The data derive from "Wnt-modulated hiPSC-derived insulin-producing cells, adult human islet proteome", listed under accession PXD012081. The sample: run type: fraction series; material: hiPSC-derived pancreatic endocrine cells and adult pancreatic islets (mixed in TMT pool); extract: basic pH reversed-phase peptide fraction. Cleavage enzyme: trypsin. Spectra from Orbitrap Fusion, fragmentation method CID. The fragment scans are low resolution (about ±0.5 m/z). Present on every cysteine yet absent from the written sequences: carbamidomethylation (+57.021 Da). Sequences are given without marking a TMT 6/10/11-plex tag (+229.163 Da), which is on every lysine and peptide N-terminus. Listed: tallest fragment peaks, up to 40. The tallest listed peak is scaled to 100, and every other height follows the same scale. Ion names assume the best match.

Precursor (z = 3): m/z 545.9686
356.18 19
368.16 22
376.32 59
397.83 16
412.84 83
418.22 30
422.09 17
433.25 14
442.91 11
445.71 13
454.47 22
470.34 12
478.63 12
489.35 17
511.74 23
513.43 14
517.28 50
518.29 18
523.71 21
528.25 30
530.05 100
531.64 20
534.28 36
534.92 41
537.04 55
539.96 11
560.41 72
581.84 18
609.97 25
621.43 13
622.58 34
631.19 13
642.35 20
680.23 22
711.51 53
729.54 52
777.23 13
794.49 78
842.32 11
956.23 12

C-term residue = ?
Arginine, written R.

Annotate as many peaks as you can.
y(3)	418.22
y(4)	517.28
y(5)	680.23
y(6)	794.49
y(6)++	397.83
y(7)++	454.47
b(4)	642.35
b(5)	729.54
b(6)++	422.09
b(8)++	560.41
b(9)++	609.97
b(5)-H2O	711.51
b(6)-H2O++	412.84
y(4) 13C	518.29

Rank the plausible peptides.
1) LADISINYVNER (99%)

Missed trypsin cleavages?
It has none.

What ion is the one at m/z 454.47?
The ion y(7)++ accounts for m/z 454.47: the last 7 residues (INYVNER), charge 2+.